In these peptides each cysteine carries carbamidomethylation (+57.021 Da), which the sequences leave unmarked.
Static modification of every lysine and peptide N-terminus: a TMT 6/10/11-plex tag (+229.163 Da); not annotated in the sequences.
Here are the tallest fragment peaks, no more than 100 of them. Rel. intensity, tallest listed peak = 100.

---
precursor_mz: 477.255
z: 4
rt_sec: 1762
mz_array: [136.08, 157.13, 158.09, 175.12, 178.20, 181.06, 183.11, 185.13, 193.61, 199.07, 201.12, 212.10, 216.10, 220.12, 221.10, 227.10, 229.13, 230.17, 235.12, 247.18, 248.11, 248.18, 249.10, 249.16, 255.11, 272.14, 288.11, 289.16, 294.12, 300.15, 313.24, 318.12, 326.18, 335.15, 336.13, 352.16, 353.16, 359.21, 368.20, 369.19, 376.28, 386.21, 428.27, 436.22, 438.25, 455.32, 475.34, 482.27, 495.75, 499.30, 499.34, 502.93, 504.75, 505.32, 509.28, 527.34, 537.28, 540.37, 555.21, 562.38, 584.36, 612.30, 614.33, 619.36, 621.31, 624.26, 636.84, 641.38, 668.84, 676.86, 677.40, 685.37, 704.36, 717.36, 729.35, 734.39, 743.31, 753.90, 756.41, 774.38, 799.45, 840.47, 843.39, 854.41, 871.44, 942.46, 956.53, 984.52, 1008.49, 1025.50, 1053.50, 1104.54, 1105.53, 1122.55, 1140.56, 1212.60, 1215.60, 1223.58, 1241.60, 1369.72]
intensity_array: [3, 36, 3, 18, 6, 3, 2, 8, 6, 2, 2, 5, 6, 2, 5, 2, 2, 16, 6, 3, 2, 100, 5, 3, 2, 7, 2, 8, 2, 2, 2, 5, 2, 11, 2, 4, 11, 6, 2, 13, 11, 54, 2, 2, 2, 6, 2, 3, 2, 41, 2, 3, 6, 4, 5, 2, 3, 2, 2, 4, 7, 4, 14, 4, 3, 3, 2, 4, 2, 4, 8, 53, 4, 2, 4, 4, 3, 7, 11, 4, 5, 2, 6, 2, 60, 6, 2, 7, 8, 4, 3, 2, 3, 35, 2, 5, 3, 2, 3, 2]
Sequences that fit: {"ALSQHPTVNDDLPNR": "confident"}
Molecular formula: C78[13C]4H133N24[15N]O27
Matched intensity: 34%
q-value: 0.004
Observed mass: 1904.991 Da
Identified fragments: {"y3": 386.21, "y4": 499.30, "y10-H2O": 1122.55, "y1": 175.12, "cleaved tag": 230.17, "y5": 614.33, "y3-NH3": 369.19, "int SQH-H2O": 335.15, "int SQH": 353.16, "y2": 289.16, "y2-NH3": 272.14, "y3++": 193.61, "y8": 942.46, "y7": 843.39, "b11++": 704.36, "y9-H2O": 1025.50, "y6": 729.35, "y4-NH3": 482.27, "y1-NH3": 158.09, "y3-H2O": 368.20, "y10": 1140.56}

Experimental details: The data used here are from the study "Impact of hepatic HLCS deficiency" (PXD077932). Biological source: Mus musculus. Conditions of this sample: run type: fraction series; material: liver; genotype: Hlcs floxed; time: 24 h fasted; tmt mix: eGFP-injected control and iCre-injected Hlcs liver knockout; fraction: 19. The proteins had been digested by trypsin. Acquired on Orbitrap Fusion Lumos with HCD.